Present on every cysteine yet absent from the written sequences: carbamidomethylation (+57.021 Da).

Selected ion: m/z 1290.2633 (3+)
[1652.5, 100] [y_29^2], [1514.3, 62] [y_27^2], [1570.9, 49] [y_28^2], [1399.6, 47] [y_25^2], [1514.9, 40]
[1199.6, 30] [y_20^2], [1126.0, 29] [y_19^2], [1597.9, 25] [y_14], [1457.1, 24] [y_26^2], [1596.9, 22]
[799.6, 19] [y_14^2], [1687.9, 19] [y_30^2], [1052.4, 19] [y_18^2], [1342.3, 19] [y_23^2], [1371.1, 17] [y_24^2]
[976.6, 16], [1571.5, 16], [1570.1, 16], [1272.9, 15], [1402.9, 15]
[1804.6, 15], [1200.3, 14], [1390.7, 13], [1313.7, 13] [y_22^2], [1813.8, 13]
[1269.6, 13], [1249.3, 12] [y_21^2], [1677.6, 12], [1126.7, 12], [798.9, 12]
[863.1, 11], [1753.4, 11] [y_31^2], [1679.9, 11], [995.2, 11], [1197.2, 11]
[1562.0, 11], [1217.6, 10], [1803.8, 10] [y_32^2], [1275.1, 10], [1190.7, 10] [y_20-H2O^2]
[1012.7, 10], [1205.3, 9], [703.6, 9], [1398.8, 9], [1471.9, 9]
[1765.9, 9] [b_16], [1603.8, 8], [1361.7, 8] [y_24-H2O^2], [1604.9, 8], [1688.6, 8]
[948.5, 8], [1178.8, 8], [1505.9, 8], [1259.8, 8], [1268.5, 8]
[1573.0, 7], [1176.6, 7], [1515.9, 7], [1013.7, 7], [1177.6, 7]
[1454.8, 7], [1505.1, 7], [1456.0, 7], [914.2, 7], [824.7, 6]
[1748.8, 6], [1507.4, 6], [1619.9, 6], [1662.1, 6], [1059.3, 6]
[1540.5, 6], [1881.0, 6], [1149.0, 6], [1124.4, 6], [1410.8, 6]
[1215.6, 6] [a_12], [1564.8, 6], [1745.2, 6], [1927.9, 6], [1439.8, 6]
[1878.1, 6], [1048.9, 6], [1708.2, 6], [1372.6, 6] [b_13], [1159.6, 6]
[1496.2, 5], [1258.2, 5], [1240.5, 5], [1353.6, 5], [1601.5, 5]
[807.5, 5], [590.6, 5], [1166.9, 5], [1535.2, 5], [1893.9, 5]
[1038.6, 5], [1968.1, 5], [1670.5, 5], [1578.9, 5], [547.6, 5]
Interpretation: VYTMAYIDDGGGEVFFNYTKPGSDDLNYYTDIPK (prob. 0.99)
Mods: none; Elemental formula: C177H250N38O58S; Monoisotopic mass: 3867.7502 Da; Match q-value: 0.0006; Precursor neutral mass: 3867.768 Da; Order not fixed by the main ion series: V1-Y2, N17-K20, P21-K34

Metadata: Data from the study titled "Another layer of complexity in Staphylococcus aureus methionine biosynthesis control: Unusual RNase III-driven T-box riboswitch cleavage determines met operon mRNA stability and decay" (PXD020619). The biological source of the sample is Staphylococcus aureus subsp. aureus str. Newman. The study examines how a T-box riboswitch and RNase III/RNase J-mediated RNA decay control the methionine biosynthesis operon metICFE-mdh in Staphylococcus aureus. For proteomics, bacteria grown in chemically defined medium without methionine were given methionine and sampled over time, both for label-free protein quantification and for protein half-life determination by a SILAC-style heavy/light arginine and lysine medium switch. Sample conditions: strain: Newman; material: cells; medium: chemically defined medium without methionine; treatment: methionine addition after methionine deprivation; dose: 10 mM methionine; time: 240 min after methionine addition; method: Orbitrap Elite, label-free. The peptides result from digestion with trypsin. Fragmented using CID. Fragment m/z values are accurate only to about 0.5.